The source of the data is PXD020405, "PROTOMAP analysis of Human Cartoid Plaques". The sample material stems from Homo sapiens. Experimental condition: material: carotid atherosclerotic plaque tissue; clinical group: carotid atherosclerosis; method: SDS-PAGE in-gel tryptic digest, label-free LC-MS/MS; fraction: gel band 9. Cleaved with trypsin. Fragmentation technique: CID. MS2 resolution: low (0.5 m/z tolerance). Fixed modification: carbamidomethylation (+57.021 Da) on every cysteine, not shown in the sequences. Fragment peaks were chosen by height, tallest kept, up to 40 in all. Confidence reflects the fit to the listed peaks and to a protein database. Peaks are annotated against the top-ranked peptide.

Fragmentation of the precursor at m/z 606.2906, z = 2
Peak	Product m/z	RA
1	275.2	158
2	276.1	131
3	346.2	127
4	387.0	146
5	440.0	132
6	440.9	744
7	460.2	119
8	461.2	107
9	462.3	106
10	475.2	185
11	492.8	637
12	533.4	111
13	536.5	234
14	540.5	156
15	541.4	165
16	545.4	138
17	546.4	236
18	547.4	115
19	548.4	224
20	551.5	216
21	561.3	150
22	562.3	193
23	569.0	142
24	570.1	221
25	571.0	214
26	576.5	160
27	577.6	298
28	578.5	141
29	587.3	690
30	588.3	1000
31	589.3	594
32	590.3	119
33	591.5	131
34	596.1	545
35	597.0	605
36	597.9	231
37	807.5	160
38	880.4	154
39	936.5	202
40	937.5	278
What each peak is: 275.2: y2, 807.5: y7, 533.4: b4, 880.4: b7, 440.9: b7^2, 937.5: b8, 587.3: b5-NH3, 597.0: p-H2O^2
Ranked matches:
- EFQKAM(ox)EGQK (secure, 99%)
Modifications: oxidation on M6
Molecular formula: C51H82N14O18S
Theoretical neutral mass: 1210.5652 Da
Precursor mass error: +1.2 ppm
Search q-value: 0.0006
Protein: Ryanodine receptor 3 (RYR3, Q15413)
Protein's organism: Homo sapiens